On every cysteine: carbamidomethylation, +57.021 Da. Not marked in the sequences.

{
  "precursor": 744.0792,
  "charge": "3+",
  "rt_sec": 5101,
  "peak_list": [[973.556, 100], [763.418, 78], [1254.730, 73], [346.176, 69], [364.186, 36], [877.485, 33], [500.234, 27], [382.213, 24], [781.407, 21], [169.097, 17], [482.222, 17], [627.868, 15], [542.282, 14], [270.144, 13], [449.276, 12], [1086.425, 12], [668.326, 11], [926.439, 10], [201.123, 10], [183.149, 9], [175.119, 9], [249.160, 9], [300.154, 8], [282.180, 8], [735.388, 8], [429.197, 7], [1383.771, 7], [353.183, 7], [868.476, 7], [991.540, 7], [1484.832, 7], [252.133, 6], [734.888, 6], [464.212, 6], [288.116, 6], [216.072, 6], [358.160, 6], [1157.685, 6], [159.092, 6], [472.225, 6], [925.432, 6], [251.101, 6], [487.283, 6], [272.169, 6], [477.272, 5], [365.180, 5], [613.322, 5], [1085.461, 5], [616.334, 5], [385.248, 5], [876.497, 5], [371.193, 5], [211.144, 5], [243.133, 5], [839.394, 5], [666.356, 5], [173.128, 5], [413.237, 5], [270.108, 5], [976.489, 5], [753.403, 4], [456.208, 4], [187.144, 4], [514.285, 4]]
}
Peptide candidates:
  LSYLPATTEPALPIPGHSLPR (99%)
Modified residues: none
Calculated mass: 2229.2158 Da
Error: +0.0 ppm
Share of listed intensity explained: 73%
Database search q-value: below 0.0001
Protein: Sphingosine kinase 2 (Sphk2, Q9JIA7)
Organism: Mus musculus
Order taken from the database: L1-S2, P5-T7, A11-L12, G16-L19
Ions assigned:
175.119	y1
272.169	y2
666.356	y6
763.418	y7
382.213	y7(2+)
876.497	y8
973.556	y9
487.283	y9(2+)
1157.685	y11
1254.730	y12
627.868	y12(2+)
1383.771	y13
1484.832	y14
877.485	y17(2+)
201.123	b2
364.186	b3
477.272	b4
976.489	b9
868.476	y17-H2O(2+)
346.176	b3-H2O
173.128	a2
449.276	a4
169.097	int. PA
183.149	int. LP-CO
211.144	int. LP
251.101	int. SY
252.133	int. PAT-H2O
270.144	int. PAT
282.180	int. LPA
371.193	int. PATT
429.197	int. TTEP
500.234	int. PATTE

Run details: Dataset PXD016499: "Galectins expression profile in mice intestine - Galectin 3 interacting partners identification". The biological source of the sample is Mus musculus. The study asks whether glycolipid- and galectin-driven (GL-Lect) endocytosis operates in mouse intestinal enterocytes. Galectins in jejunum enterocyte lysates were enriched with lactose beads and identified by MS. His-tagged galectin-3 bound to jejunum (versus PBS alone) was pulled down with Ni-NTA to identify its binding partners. The sample: strain: C57BL/6; material: jejunum enterocytes. The proteins underwent trypsin digestion. Fragment ions were generated by HCD.